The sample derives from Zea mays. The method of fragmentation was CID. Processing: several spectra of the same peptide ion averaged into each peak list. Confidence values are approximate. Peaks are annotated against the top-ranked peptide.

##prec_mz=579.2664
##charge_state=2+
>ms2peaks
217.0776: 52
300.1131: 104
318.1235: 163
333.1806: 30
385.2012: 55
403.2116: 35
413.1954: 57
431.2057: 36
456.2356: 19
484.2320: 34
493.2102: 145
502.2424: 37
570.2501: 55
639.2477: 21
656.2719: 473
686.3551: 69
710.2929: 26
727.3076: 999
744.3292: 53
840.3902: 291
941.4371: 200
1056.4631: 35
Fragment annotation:
333.1806,y3+
493.2102,y4+
656.2719,y5+
727.3076,y6+
840.3902,y7+
941.4371,y8+
1056.4631,y9+
217.0776,b2+
318.1235,b3+
431.2057,b4+
502.2424,b5+
639.2477,y5-NH3+
300.1131,b3-H2O+
413.1954,b4-H2O+
484.2320,b5-H2O+
403.2116,a4+
570.2501,prec-H2O++
Match: TDTIAYC[Carbamidomethyl]TGR (confident, 99%)
Mods: carbamidomethylation on C7
Elemental formula: C47H76N14O18S
Calculated mass: 1156.5183 Da
Explained intensity: 93%
Bonds covered: 7 of 9